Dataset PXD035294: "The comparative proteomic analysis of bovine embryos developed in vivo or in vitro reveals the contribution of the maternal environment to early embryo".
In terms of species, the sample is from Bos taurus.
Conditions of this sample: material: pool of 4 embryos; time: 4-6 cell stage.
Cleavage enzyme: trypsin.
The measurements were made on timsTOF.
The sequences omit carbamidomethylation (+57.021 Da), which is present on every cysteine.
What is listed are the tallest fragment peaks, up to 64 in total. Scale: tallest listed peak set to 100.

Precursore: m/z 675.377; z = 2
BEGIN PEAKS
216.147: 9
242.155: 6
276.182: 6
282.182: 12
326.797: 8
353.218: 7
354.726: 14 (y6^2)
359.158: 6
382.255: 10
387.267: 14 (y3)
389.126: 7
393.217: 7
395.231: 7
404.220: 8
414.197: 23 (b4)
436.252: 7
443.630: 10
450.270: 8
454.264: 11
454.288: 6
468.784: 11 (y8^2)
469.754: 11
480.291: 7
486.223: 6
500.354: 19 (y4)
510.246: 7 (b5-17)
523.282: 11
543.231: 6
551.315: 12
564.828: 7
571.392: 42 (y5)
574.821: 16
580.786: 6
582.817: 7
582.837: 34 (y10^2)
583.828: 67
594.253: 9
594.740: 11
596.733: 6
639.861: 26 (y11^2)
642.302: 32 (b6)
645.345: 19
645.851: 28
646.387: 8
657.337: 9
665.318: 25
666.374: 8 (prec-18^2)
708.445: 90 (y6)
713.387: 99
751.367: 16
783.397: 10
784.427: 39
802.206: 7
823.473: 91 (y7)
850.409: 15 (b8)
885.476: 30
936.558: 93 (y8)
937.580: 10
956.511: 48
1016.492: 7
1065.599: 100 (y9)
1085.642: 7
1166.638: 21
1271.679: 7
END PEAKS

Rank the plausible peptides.
ANVELDHAILVR [near certain, 99%]

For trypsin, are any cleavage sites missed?
The peptide contains none.